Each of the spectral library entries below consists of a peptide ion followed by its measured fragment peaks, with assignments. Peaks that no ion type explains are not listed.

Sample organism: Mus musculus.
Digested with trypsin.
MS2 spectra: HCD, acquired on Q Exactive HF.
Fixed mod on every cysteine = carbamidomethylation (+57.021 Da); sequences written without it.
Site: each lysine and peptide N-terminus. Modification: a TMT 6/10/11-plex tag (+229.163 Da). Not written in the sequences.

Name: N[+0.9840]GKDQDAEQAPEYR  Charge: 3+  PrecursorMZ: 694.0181
-----
(1207.542;9.2) "y10 13C"
(1206.537;7.3) "y10"
(963.454;66.8) "y8"
(892.414;8.5) "y7"
(868.426;6.4) "y13++"
(763.374;21.3) "y6"
(723.369;24.3) "b9++"
(716.380;10.0) "internal KDQD"
(659.341;8.9) "b8++"
(635.315;27.5) "y5"
(618.287;6.9) "y5-NH3"
(564.278;33.4) "y4"
(559.299;48.9) "b6++"
(547.251;36.0) "y4-NH3"
(437.756;30.2) "b4++"
(390.165;6.6) "internal PEY"
(380.242;9.1) "b3++"
(345.197;47.2) "b1"
(338.182;100.0) "y2"
(321.156;37.8) "y2-NH3"
(298.140;6.8) "internal APE"
(230.170;93.9) "tag ion"
(227.103;40.7) "internal PE"
(199.108;10.1) "internal PE-CO"
(175.119;79.2) "y1"
(158.093;30.4) "y1-NH3"
(136.076;44.1) "imm Y"
-----
Reliability: 0.99

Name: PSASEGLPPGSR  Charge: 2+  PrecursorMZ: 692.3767
-----
(1057.527;8.7) "y11"
(970.494;7.1) "y10"
(899.458;10.5) "y9"
(871.472;29.7) "b7"
(843.478;32.7) "a7"
(812.425;4.3) "y8"
(758.388;72.7) "b6"
(730.393;3.4) "a6"
(701.367;19.8) "b5"
(683.384;32.6) "y7"
(673.371;10.0) "a5"
(626.362;4.8) "y6"
(572.324;13.2) "b4"
(544.329;3.8) "a4"
(513.278;47.2) "y5"
(496.251;58.8) "y5-NH3"
(495.267;4.5) "y5-H2O"
(485.292;11.8) "b3"
(457.297;8.9) "a3"
(416.225;11.4) "y4"
(414.255;18.7) "b2"
(399.198;24.6) "y4-NH3"
(386.259;9.3) "a2"
(339.166;10.0) "internal PPGS"
(262.151;4.0) "y2"
(252.134;7.7) "internal PPG"
(242.113;7.4) "internal PGS"
(230.170;100.0) "tag ion"
(195.113;3.5) "internal PP"
(175.119;38.0) "y1"
(158.092;8.3) "y1-NH3"
(155.081;4.9) "internal PG"
-----
Reliability: 0.99

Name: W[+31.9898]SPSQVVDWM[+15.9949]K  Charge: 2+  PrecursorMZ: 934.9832
-----
(1346.661;4.1) "b9"
(1318.666;9.2) "a9"
(1270.699;11.5) "y9-CH4SO"
(1160.579;32.4) "b8"
(1045.553;4.2) "b7"
(958.556;4.5) "y6-CH4SO"
(946.484;14.0) "b6"
(918.488;13.7) "a6"
(902.984;5.0) "p-CH4SO++"
(859.490;8.1) "y5-CH4SO"
(847.415;40.5) "b5"
(819.420;13.2) "a5"
(760.418;13.5) "y4-CH4SO"
(719.356;3.9) "b4"
(691.362;2.5) "a4"
(645.393;41.6) "y3-CH4SO"
(626.315;4.3) "internal PSQVVD"
(535.271;29.2) "b2"
(517.261;2.8) "b2-H2O"
(507.277;33.7) "a2"
(459.313;21.0) "y2-CH4SO"
(448.239;46.0) "b1"
(420.244;22.7) "a1"
(376.276;40.3) "y1"
(313.151;4.4) "internal PSQ"
(295.140;3.5) "internal PSQ-H2O"
(230.170;100.0) "tag ion"
(159.092;5.1) "imm W"
-----
Reliability: 0.90

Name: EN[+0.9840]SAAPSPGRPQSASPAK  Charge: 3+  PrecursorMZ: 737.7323
-----
(1014.579;23.9) "y8"
(887.431;17.7) "b7"
(869.474;6.7) "y16++"
(869.420;6.0) "b7-H2O"
(859.430;7.0) "a7"
(789.467;14.6) "y6"
(755.424;9.2) "y13++ 13C"
(754.922;7.1) "y13++"
(703.346;62.5) "b5"
(702.436;8.7) "y5"
(675.351;14.3) "a5"
(632.309;53.5) "b4"
(631.398;22.9) "y4"
(614.298;4.6) "b4-H2O"
(604.314;22.2) "a4"
(561.272;27.4) "b3"
(544.366;50.2) "y3"
(533.277;7.9) "a3"
(495.267;4.4) "internal PSPGR"
(474.240;65.9) "b2"
(447.313;8.9) "y2"
(376.275;31.6) "y1"
(359.213;21.7) "b1"
(331.218;23.5) "a1"
(313.150;6.8) "internal PQS"
(311.182;6.5) "internal PGR"
(230.170;100.0) "tag ion"
(226.119;15.4) "internal PQ"
(185.092;7.8) "internal PS"
(157.097;5.8) "internal PS-CO"
-----
Reliability: 0.99